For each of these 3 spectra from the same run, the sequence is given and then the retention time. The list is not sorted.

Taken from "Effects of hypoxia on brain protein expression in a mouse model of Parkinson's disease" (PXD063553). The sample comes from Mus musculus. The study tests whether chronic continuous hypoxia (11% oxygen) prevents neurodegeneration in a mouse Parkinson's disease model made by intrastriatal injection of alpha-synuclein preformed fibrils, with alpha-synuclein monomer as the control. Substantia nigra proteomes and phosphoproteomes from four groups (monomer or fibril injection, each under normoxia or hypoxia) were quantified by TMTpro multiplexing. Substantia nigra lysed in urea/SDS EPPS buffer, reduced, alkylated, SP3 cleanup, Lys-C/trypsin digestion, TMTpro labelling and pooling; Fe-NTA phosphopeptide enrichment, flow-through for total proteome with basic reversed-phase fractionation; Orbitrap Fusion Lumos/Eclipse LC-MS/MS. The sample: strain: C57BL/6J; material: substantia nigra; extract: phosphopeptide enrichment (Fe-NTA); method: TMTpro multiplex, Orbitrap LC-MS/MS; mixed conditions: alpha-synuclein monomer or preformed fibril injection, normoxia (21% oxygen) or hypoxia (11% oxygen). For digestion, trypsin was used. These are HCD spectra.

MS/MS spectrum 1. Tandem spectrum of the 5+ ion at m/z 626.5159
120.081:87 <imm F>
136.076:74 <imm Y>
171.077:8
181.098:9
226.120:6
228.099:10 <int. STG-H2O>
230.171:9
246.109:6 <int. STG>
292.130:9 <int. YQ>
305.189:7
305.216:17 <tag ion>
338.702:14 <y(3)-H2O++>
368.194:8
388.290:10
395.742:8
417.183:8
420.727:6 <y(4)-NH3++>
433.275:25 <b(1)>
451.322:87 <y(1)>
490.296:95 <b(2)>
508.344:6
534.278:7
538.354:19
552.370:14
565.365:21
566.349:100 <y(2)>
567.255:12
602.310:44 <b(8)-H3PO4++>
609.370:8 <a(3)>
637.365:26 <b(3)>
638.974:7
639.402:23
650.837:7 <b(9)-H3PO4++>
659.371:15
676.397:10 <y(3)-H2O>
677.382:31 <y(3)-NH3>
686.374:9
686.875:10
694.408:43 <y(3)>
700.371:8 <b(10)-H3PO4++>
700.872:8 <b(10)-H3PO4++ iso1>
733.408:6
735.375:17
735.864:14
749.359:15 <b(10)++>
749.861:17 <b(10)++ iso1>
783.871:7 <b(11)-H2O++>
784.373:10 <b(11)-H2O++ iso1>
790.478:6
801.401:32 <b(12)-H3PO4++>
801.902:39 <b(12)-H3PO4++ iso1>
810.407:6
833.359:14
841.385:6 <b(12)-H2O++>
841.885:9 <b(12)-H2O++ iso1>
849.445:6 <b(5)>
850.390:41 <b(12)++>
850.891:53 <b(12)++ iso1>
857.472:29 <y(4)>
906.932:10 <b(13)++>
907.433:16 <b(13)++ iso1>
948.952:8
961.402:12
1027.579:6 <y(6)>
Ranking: {"[+304.2071]-QGFPDRES[+79.9663]PVSDLTSTGLYQDK[+304.2071]": "99%"}
Recorded at 67.1 min

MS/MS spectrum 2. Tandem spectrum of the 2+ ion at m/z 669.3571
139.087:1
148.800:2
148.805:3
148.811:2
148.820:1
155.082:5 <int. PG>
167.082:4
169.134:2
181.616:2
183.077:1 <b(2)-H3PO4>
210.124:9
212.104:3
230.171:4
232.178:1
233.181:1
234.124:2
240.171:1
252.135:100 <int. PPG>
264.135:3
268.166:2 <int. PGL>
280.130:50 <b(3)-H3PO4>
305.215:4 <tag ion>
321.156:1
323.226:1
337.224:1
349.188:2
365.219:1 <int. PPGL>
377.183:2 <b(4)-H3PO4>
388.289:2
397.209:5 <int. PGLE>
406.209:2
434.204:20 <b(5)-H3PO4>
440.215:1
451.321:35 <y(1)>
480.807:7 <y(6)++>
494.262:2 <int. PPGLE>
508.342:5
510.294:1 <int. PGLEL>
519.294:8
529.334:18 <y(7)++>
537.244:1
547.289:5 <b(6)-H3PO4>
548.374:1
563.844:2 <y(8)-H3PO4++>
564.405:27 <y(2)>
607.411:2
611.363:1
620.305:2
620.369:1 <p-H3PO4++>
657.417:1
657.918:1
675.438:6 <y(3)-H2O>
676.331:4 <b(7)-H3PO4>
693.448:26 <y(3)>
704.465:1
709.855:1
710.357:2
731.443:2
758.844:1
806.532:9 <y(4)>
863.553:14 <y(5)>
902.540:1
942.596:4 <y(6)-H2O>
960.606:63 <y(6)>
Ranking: {"[+42.0106]-AS[+79.9663]PPGLELK[+304.2071]": "99%"}
Recorded at 59.2 min

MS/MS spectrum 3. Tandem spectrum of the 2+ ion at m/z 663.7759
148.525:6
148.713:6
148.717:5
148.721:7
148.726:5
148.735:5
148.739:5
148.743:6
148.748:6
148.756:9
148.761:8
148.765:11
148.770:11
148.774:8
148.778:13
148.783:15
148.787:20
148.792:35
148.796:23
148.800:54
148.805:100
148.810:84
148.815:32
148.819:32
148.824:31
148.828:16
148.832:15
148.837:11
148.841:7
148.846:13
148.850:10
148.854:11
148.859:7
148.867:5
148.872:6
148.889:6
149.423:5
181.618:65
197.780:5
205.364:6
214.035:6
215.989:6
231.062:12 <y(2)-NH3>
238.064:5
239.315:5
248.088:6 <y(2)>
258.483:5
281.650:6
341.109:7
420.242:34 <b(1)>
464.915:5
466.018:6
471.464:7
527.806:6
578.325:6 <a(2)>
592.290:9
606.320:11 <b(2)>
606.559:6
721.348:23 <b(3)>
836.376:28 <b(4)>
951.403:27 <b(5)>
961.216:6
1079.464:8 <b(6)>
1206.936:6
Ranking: {"[+304.2071]-DWDDDQND": "99%"}
Recorded at 20.3 min